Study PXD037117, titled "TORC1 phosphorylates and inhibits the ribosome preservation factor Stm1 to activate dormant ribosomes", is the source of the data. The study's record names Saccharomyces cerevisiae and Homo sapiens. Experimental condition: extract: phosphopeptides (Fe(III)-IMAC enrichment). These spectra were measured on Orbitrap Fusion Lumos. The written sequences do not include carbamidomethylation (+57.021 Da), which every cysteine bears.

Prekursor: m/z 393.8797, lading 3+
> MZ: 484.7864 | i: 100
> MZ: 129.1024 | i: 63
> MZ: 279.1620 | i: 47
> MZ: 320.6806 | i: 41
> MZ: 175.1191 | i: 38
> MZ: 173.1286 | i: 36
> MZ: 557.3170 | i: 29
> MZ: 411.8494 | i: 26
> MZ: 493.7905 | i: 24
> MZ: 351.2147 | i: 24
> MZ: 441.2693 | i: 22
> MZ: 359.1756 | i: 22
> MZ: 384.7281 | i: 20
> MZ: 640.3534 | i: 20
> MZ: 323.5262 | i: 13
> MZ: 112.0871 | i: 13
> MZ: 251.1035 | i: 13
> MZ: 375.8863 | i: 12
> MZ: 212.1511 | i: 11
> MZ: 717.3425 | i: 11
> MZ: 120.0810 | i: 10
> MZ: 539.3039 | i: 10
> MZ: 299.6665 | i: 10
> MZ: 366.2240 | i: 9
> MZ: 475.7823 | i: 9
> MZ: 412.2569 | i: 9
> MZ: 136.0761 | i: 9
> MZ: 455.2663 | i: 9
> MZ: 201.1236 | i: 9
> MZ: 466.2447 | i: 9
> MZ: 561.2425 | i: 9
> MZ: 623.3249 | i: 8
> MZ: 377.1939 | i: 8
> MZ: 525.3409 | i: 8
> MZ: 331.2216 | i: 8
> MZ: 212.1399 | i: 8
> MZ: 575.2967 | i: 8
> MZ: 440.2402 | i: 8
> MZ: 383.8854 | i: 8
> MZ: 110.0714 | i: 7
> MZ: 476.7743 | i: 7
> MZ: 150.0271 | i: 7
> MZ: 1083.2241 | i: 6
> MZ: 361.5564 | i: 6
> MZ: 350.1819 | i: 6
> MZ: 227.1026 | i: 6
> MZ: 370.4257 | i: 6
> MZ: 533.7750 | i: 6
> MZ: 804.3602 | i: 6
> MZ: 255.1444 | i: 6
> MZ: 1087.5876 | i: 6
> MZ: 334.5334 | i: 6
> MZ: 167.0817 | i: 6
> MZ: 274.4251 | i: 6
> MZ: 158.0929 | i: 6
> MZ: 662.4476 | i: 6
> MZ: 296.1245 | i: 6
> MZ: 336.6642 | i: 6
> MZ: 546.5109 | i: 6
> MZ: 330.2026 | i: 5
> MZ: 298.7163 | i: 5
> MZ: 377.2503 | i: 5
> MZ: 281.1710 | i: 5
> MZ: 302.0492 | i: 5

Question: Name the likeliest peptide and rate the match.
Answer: {"LSLKT(ph)PERR": "high"}

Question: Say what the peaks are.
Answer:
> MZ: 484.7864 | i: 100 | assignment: y8-H3PO4++
> MZ: 129.1024 | i: 63 | assignment: unknown
> MZ: 279.1620 | i: 47 | assignment: y4++
> MZ: 320.6806 | i: 41 | assignment: y5-H3PO4++
> MZ: 175.1191 | i: 38 | assignment: y1
> MZ: 173.1286 | i: 36 | assignment: a2
> MZ: 557.3170 | i: 29 | assignment: y4
> MZ: 411.8494 | i: 26 | assignment: unknown
> MZ: 493.7905 | i: 24 | assignment: unknown
> MZ: 351.2147 | i: 24 | assignment: unknown
> MZ: 441.2693 | i: 22 | assignment: y7-H3PO4++
> MZ: 359.1756 | i: 22 | assignment: unknown
> MZ: 384.7281 | i: 20 | assignment: y6-H3PO4++
> MZ: 640.3534 | i: 20 | assignment: y5-H3PO4
> MZ: 323.5262 | i: 13 | assignment: unknown
> MZ: 112.0871 | i: 13 | assignment: imm R-NH3
> MZ: 251.1035 | i: 13 | assignment: unknown
> MZ: 375.8863 | i: 12 | assignment: unknown
> MZ: 212.1511 | i: 11 | assignment: unknown
> MZ: 717.3425 | i: 11 | assignment: unknown
> MZ: 120.0810 | i: 10 | assignment: unknown
> MZ: 539.3039 | i: 10 | assignment: y4-H2O
> MZ: 299.6665 | i: 10 | assignment: unknown
> MZ: 366.2240 | i: 9 | assignment: unknown
> MZ: 475.7823 | i: 9 | assignment: unknown
> MZ: 412.2569 | i: 9 | assignment: unknown
> MZ: 136.0761 | i: 9 | assignment: unknown
> MZ: 455.2663 | i: 9 | assignment: unknown
> MZ: 201.1236 | i: 9 | assignment: b2
> MZ: 466.2447 | i: 9 | assignment: unknown
> MZ: 561.2425 | i: 9 | assignment: unknown
> MZ: 623.3249 | i: 8 | assignment: unknown
> MZ: 377.1939 | i: 8 | assignment: unknown
> MZ: 525.3409 | i: 8 | assignment: b5-H3PO4
> MZ: 331.2216 | i: 8 | assignment: y2
> MZ: 212.1399 | i: 8 | assignment: unknown
> MZ: 575.2967 | i: 8 | assignment: unknown
> MZ: 440.2402 | i: 8 | assignment: unknown
> MZ: 383.8854 | i: 8 | assignment: unknown
> MZ: 110.0714 | i: 7 | assignment: unknown
> MZ: 476.7743 | i: 7 | assignment: unknown
> MZ: 150.0271 | i: 7 | assignment: unknown
> MZ: 1083.2241 | i: 6 | assignment: unknown
> MZ: 361.5564 | i: 6 | assignment: unknown
> MZ: 350.1819 | i: 6 | assignment: unknown
> MZ: 227.1026 | i: 6 | assignment: int(PE)
> MZ: 370.4257 | i: 6 | assignment: unknown
> MZ: 533.7750 | i: 6 | assignment: y8++
> MZ: 804.3602 | i: 6 | assignment: unknown
> MZ: 255.1444 | i: 6 | assignment: unknown
> MZ: 1087.5876 | i: 6 | assignment: unknown
> MZ: 334.5334 | i: 6 | assignment: unknown
> MZ: 167.0817 | i: 6 | assignment: unknown
> MZ: 274.4251 | i: 6 | assignment: unknown
> MZ: 158.0929 | i: 6 | assignment: y1-NH3
> MZ: 662.4476 | i: 6 | assignment: unknown
> MZ: 296.1245 | i: 6 | assignment: unknown
> MZ: 336.6642 | i: 6 | assignment: unknown
> MZ: 546.5109 | i: 6 | assignment: unknown
> MZ: 330.2026 | i: 5 | assignment: unknown
> MZ: 298.7163 | i: 5 | assignment: unknown
> MZ: 377.2503 | i: 5 | assignment: unknown
> MZ: 281.1710 | i: 5 | assignment: unknown
> MZ: 302.0492 | i: 5 | assignment: unknown

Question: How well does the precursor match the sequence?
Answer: The expected m/z is 393.8797, making the error 0.0 ppm.